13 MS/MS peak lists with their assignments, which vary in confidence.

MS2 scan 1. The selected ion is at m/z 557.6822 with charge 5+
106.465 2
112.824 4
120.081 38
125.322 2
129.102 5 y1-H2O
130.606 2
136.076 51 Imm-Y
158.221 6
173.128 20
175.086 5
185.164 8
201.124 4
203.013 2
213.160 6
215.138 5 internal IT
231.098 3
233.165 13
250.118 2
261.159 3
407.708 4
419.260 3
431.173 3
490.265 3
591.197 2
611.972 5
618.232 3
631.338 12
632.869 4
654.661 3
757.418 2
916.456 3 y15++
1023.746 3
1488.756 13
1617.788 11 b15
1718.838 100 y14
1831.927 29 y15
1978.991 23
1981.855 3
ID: GPAVRALC[Carbamidomethyl]QITDSTM[Oxidation]LQAIERYM[Oxidation]K [possible]

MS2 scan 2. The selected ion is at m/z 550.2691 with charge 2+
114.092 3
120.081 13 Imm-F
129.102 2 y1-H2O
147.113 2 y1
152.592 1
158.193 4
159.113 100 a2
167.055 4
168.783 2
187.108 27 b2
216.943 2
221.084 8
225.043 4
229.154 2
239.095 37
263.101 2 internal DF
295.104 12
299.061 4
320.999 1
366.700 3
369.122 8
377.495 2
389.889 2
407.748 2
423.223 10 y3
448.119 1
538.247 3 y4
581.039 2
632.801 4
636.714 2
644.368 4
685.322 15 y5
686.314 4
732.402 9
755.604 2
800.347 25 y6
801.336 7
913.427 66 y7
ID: SVLDFDFEK [confident]
Modifications: none; Explained intensity: 66%; Bond coverage: 6 of 8; Order not shown by the fragments: S1-V2, F7-E8

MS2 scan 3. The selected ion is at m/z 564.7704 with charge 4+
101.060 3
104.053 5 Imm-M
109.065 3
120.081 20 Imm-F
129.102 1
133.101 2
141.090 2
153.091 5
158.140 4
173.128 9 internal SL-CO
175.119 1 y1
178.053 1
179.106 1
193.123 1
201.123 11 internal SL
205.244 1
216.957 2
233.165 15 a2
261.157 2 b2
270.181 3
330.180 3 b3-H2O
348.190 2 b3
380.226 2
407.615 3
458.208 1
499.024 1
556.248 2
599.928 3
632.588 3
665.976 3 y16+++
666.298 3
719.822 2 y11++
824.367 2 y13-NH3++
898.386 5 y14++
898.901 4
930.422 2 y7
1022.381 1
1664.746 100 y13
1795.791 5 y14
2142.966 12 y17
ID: IFSLMPEKNEHSYC[Carbamidomethyl]TMIR [probable]
Modifications: carbamidomethylation on C14; Explained intensity: 78%; Bond coverage: 8 of 17; Order not shown by the fragments: P6-E7, K8-H11, S12-I17

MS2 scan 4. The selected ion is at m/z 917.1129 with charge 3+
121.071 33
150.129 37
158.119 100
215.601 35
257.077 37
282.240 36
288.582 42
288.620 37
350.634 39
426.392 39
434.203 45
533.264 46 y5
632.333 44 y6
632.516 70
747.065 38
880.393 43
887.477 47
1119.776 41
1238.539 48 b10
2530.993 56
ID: TVRPFSMVC[Carbamidomethyl]C[Carbamidomethyl]PVNENAAALVVSDGR [possible]

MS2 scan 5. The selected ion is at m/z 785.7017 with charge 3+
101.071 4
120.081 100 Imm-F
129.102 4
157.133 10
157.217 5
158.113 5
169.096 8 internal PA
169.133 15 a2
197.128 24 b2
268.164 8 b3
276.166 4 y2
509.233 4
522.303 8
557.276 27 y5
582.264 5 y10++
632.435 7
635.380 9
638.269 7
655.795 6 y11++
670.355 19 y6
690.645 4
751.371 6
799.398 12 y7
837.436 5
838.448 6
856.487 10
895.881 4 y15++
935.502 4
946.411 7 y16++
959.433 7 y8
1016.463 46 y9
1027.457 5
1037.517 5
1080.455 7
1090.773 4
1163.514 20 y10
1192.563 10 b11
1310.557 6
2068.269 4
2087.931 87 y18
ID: VPAPVTMDSFFFGC[Carbamidomethyl]ELSGHTR [confident]
Modifications: carbamidomethylation on C14; Explained intensity: 76%; Bond coverage: 12 of 20; Order not shown by the fragments: V1-P2, P4-V5, M7-F10, S17-H19, T20-R21

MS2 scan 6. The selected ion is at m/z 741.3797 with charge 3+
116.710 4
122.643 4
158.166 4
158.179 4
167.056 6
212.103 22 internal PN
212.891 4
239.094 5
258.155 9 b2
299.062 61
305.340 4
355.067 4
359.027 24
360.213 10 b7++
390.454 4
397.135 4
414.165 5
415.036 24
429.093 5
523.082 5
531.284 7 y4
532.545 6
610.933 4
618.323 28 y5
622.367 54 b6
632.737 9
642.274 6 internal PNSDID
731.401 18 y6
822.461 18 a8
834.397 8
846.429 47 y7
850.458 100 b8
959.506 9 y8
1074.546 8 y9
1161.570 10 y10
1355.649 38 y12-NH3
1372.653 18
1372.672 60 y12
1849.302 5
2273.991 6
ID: RTPPLGPMPNSDIDLSNLER [confident]
Modifications: none; Explained intensity: 66%; Bond coverage: 11 of 19; Order not shown by the fragments: R1-T2, P3-G6, P9-N10, N17-R20

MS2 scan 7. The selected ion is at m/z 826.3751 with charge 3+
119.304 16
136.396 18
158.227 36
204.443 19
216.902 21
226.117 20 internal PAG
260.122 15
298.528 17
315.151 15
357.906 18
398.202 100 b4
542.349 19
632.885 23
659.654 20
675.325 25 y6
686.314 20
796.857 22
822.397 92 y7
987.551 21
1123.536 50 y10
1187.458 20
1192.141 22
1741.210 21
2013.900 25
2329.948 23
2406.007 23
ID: SPNVPGDFPDC[Carbamidomethyl]PAGMLFAEEQAK [possible]

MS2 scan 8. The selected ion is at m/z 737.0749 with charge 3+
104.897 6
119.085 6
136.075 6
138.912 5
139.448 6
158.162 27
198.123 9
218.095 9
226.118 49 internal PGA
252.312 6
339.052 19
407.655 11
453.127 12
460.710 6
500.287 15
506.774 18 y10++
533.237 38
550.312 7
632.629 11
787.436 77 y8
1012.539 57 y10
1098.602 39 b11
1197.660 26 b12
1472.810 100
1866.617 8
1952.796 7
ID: ILQGPHANPVAVPQPGASVQTK [possible]

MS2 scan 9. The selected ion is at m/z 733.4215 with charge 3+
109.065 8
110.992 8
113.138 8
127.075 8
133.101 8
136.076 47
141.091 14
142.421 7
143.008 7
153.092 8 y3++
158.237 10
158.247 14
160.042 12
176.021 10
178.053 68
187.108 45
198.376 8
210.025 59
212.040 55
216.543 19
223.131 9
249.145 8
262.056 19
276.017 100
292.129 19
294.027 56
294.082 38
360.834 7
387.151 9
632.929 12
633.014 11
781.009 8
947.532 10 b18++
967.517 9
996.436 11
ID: LSSSLTVQQKIKSATIHAASK [possible]

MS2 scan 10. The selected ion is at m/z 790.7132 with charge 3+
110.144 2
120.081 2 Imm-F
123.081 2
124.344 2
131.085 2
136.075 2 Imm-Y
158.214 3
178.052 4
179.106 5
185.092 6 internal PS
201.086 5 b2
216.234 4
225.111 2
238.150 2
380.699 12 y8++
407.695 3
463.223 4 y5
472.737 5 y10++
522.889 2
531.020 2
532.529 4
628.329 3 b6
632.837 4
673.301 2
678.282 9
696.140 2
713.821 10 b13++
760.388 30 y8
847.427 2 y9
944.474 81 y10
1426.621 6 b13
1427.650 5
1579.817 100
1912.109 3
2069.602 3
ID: AEADKIYSFTDNAPSPSIGGSSR [probable]
Modifications: none; Explained intensity: 50%; Bond coverage: 6 of 22; Order not shown by the fragments: A1-E2, A3-I6, Y7-A13, P16-I18, G19-R23

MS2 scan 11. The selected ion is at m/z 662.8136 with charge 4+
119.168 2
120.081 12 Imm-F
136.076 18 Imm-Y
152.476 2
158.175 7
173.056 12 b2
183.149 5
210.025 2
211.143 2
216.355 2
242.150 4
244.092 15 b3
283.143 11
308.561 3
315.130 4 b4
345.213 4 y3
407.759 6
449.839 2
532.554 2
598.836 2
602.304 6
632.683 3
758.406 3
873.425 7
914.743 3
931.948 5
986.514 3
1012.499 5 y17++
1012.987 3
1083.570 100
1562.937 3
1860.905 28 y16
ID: DGAAYFYGPIFIHPEETEHEPTK [probable]
Modifications: none; Explained intensity: 34%; Bond coverage: 6 of 22; Order not shown by the fragments: D1-G2, Y5-F6, G8-E20, P21-K23

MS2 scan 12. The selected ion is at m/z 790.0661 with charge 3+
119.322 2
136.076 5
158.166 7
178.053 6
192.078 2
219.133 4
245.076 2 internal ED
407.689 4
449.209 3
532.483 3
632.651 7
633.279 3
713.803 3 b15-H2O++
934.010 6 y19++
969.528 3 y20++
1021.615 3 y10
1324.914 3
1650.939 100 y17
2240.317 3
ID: GEDEASEPPAGGLHPAPLQLGLGR [possible]

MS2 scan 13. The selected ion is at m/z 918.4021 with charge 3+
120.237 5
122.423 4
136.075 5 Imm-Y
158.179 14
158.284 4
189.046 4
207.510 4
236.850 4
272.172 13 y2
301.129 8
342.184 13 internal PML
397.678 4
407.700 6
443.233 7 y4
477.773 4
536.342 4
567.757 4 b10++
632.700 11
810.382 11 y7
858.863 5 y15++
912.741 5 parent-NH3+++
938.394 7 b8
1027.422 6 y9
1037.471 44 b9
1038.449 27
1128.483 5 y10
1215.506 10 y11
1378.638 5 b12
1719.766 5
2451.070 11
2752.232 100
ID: [Acetyl]-AQETNHSQVPMLC[Carbamidomethyl]STGC[Carbamidomethyl]GFYGNPR [probable]
Modifications: acetylation on the N-terminus, carbamidomethylation on C13 and carbamidomethylation on C17; Explained intensity: 39%; Bond coverage: 10 of 23; Order not shown by the fragments: A1-Q8, M11-L12, G16-C17, G18-Y20, G21-N22, P23-R24

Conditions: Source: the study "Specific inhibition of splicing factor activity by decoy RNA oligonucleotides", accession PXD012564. Material from Homo sapiens was analysed. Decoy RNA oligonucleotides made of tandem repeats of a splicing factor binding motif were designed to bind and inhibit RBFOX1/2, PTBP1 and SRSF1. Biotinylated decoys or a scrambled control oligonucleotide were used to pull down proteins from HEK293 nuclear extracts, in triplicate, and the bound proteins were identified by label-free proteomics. Digestion protease: trypsin. Which instrument? Q Exactive. Peaks come from MaxQuant's processed lists, in which most multiply charged fragments are given as 1+.